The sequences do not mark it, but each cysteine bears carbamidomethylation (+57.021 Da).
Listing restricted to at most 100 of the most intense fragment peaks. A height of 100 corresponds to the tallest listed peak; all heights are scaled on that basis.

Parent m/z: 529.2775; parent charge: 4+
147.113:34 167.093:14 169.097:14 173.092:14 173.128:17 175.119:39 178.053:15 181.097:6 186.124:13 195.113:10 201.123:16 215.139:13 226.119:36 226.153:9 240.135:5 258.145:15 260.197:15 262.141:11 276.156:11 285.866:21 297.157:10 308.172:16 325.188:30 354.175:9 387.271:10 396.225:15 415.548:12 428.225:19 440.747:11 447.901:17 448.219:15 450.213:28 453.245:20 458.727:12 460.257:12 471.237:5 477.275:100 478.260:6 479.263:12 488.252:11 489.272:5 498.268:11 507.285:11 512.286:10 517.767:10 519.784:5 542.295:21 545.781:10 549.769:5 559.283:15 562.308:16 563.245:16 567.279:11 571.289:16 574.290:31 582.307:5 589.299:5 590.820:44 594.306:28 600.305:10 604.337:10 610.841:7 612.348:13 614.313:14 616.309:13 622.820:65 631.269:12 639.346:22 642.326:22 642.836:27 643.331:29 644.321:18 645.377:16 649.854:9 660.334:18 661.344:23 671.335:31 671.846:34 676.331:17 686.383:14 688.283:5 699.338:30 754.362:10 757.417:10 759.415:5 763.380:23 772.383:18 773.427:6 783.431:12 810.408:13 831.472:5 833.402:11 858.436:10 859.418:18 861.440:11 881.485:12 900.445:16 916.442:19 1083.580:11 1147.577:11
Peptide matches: none found

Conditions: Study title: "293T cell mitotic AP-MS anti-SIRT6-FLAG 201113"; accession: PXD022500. Origin (species): Homo sapiens. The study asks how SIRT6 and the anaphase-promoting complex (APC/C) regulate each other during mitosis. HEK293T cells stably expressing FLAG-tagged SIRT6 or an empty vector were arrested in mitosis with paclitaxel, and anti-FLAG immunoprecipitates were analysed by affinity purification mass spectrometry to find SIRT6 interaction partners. The sample: strain: HEK293T; material: cells; treatment: paclitaxel (mitotic arrest); time: mitosis; medium: DMEM with 10% fetal bovine serum; extract: anti-FLAG immunoprecipitation, in-gel digest. Enzyme: trypsin. Mass spectrometer Q Exactive HF, fragmentation HCD.